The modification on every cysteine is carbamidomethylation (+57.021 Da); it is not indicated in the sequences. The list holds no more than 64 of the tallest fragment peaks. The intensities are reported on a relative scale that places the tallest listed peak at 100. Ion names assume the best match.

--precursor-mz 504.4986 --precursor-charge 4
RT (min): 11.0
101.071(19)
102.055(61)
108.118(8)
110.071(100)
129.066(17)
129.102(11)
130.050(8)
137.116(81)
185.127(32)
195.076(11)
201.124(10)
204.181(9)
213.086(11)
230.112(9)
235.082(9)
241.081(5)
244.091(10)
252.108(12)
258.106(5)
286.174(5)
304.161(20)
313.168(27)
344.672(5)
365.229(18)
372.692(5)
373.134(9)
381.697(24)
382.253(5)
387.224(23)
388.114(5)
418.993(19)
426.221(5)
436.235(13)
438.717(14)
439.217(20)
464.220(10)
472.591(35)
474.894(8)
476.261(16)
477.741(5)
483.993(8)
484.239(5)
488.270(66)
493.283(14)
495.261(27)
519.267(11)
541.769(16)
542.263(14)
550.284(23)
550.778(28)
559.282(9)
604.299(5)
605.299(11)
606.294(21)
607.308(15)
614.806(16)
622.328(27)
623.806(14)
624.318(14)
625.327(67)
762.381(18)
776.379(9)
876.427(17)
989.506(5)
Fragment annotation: y1 +R(+10.01) at 185.127, y2 +T at 286.174, y3 +T at 387.224, y4 +T at 488.270, y5 +H at 625.327, y5^2 at 313.168, y6 +H at 762.381, y6^2 at 381.697, y7 +N at 876.427, y7^2 at 438.717, y8 +L at 989.506, y8^2 at 495.261, y9^2 +Q at 559.282, y10^2 +E at 623.806, b3 +K(+8.01)LD at 365.229, b4 +Q at 493.283, b5 +E at 622.328, b11^3 at 464.220, y5-H2O^2 at 304.161, y6-H2O^2 at 372.692, y9-H2O^2 at 550.284, y9-NH3^2 at 550.778, y10-H2O^2 at 614.806, b4-NH3 at 476.261, b5-NH3 at 605.299, int QE-CO at 230.112, int DQ at 244.091, int NH at 252.108, int QE at 258.106, int DQE at 373.134, Q immonium at 101.071, E immonium at 102.055, H immonium at 110.071
Likeliest peptide: K(+8.01)LDQEM(+15.99)EQLNHHTTTR(+10.01) (firm)
Share of listed intensity explained: 64%
Cleavages seen: 13 of 15
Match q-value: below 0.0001
Source protein: DNA repair protein RAD50 (RAD50, Q92878)
Position in protein: 520-535
Taxon: Homo sapiens
Residues whose order the peaks leave open: K1-D3

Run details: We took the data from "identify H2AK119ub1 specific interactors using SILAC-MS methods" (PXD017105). The sample derives from Homo sapiens. Sample conditions: strain: HEK293T; material: nuclear extract pull-down; extract: mononucleosome pull-down, in-gel digest; bait: H2AK119ub1 mononucleosome and unmodified H2A mononucleosome mixed. Digested with trypsin. How were the spectra acquired? On Q Exactive, using HCD.